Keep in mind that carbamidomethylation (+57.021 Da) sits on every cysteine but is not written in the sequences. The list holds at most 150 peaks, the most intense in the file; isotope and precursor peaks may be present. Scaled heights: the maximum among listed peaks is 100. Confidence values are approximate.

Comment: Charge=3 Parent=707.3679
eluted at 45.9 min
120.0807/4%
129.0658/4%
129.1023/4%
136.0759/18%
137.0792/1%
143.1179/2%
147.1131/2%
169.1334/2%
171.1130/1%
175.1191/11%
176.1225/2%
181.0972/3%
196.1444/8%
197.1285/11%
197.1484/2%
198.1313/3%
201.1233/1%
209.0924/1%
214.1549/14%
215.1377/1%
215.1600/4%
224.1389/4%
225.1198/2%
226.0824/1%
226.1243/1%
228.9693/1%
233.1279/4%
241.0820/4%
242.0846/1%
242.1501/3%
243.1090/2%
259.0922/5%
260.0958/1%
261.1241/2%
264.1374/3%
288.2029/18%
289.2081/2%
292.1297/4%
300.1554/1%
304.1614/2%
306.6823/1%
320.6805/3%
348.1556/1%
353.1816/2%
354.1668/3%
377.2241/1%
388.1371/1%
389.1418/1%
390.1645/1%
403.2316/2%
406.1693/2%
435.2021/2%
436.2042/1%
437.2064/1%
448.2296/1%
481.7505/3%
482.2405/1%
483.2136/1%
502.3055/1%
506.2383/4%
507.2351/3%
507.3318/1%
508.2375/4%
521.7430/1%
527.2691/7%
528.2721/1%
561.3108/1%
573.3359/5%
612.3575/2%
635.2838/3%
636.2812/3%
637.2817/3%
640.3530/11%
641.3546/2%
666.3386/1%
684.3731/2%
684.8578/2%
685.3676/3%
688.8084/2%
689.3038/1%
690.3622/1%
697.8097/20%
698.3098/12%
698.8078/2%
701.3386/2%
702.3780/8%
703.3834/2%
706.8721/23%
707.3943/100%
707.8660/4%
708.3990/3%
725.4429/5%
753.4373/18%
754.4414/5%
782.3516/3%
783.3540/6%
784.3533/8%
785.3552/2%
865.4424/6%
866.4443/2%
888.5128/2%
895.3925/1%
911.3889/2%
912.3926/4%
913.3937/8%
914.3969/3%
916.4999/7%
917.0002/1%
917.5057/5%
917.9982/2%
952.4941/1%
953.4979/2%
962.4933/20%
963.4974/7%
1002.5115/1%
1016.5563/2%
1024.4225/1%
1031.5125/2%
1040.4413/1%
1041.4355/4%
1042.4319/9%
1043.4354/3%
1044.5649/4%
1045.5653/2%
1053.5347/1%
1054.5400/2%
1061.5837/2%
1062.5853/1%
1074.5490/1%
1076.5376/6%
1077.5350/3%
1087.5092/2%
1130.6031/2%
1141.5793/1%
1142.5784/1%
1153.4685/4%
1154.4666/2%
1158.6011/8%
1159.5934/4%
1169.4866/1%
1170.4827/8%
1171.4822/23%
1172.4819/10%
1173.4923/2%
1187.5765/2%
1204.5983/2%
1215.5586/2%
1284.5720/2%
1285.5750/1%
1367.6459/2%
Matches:
* RQNQIIYQNPYEAVDIR: very high, 99%
Modified residues: none
Molecular formula: C93H146N28O29
Calculated mass: 2119.0811 Da
Mass error: +0.4 ppm
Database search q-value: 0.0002
Observed mass: 2119.082 Da
Order not shown by the fragments: R1-Q4, A13-V14
Annotated peaks: 136.0759 is imm. Y, 137.0792 is imm. Y iso1, 175.1191 is y1, 176.1225 is y1 iso1, 264.1374 is b4^2+, 288.2029 is y2, 289.2081 is y2 iso1, 300.1554 is internal EAV, 320.6805 is b5^2+, 377.2241 is b6^2+, 390.1645 is internal PYE, 403.2316 is y3, 406.1693 is internal YQN, 481.7505 is y8^2+, 527.2691 is b4, 528.2721 is b4 iso1, 573.3359 is y5, 612.3575 is a5, 640.3530 is b5, 641.3546 is b5 iso1, 684.3731 is y6-H2O, 702.3780 is y6, 703.3834 is y6 iso1, 725.4429 is a6, 753.4373 is b6, 754.4414 is b6 iso1, 865.4424 is y7, 866.4443 is y7 iso1, 916.4999 is b7, 917.5057 is b7 iso1, 962.4933 is y8, 963.4974 is y8 iso1, 1044.5649 is b8, 1045.5653 is b8 iso1, 1076.5376 is y9, 1077.5350 is y9 iso1, 1130.6031 is a9, 1141.5793 is b9-NH3, 1142.5784 is b9-NH3 iso1, 1158.6011 is b9, 1187.5765 is y10-NH3, 1204.5983 is y10
Probable second peptide in the scan: QIEEEFEAMER, charge 2, m/z 705.81; its peaks: 242.1501 is b2, 304.1614 is y2, 435.2021 is y3, 506.2383 is y4, 635.2838 is y5, 782.3516 is y6, 911.3889 is y7, 1040.4413 is y8, 1169.4866 is y9

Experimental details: The sample: organism: Metallosphaera javensis and Candidatus Micrarchaeota ARM-1; material: whole cells; treatment: co-culture with symbiont ARM-1. Digestion enzyme: trypsin. Precursors were fragmented using HCD; instrument: Orbitrap Exploris 480.